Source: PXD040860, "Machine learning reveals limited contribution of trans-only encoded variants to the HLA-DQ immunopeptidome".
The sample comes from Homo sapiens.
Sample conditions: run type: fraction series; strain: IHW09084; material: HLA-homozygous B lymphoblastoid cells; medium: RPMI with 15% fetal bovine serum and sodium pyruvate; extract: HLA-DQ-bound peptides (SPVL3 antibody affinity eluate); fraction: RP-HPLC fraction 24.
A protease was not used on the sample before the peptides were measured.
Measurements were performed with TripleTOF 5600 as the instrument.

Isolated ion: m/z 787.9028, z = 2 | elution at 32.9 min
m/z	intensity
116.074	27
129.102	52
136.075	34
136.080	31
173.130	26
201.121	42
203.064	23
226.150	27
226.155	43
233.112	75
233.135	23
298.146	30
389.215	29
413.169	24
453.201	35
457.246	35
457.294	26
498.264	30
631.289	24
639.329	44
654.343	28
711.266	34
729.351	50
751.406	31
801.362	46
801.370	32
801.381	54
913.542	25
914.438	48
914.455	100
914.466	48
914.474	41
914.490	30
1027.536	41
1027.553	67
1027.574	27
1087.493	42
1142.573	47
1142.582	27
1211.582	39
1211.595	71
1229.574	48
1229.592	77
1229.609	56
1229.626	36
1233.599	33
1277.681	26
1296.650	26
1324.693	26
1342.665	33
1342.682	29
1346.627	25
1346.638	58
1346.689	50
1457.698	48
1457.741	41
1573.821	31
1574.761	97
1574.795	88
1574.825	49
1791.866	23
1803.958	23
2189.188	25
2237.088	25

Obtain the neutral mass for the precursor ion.
1573.791 Da, obtained as 2 × (m/z − 1.00728).

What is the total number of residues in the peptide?
14 amino acid residues.

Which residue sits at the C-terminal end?
Valine, V.

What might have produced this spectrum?
YPKPEEGILDSLDV (0.99)

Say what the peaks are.
imm(Y) 136.075, y2 233.112, b3 389.215, int(PEEG) 413.169, int(PEEGIL) 639.329, b13(2+) 729.351, b7 801.381, b8 914.466, b9 1027.553, b10 1142.573, b11-18 1211.595, b11 1229.609, y12-18 1296.650, b12-18 1324.693, b12 1342.682, b13 1457.698, prec 1574.795

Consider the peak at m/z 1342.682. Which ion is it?
m/z 1342.682 = b12; the first 12 residues (YPKPEEGILDSL), charge 1+.

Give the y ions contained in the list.
y2.

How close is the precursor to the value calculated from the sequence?
The calculated m/z comes out at 787.9011, for an error of +2.2 ppm.

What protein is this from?
Membrane cofactor protein (CD46, P15529), residues 331 to 344.